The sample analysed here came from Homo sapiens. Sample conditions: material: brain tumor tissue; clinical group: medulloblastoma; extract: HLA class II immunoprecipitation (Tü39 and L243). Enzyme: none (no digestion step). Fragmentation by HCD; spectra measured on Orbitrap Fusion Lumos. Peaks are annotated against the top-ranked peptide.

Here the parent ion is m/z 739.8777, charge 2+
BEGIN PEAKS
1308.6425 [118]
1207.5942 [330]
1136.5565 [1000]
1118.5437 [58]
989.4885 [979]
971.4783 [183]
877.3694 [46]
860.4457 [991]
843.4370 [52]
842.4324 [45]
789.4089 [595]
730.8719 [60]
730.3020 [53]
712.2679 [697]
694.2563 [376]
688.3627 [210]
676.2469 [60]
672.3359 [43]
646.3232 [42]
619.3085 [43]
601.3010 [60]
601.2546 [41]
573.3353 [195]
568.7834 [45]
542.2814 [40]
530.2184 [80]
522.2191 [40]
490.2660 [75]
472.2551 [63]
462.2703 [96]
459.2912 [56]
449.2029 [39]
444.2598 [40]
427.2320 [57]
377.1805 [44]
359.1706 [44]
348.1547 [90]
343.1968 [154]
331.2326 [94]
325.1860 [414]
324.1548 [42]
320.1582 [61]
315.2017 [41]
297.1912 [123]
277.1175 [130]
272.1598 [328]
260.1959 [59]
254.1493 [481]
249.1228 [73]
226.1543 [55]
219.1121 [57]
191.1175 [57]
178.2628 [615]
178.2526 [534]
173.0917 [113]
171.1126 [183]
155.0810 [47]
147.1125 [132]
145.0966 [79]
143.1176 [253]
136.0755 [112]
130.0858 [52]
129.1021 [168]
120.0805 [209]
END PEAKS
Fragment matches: 147.11 = y1; 260.20 = y2; 331.23 = y3; 459.29 = y4; 573.34 = y5; 688.36 = y6; 789.41 = y7; 860.45 = y8; 989.49 = y9; 1136.56 = y10; 568.78 = y10(2+); 1207.59 = y11; 1308.64 = y12; 171.11 = b2; 272.16 = b3; 343.20 = b4; 490.27 = b5; 619.31 = b6; 129.10 = y1-H2O; 130.09 = y1-NH3; 842.43 = y8-H2O; 971.48 = y9-H2O; 1118.54 = y10-H2O; 254.15 = b3-H2O; 325.19 = b4-H2O; 472.26 = b5-H2O; 601.30 = b6-H2O; 672.34 = b7-H2O; 143.12 = a2; 315.20 = a4; 462.27 = a5; 730.87 = precursor-H2O(2+); 145.10 = int(TA-CO); 155.08 = int(TA-H2O); 173.09 = int(TA); 191.12 = int(AF-CO); 219.11 = int(AF); 249.12 = int(FE-CO); 277.12 = int(FE); 320.16 = int(TAF); 348.15 = int(AFE); 427.23 = int(NQAI); 449.20 = int(TAFE); 120.08 = immonium F
Proposed peptides:
#1 GLTAFEATDNQAIK (confidence 0.99)
Mods: none
Theoretical neutral mass: 1477.7413 Da
Cleavages seen: 12 of 13
Taxon: Homo sapiens
Measured neutral mass: 1477.741 Da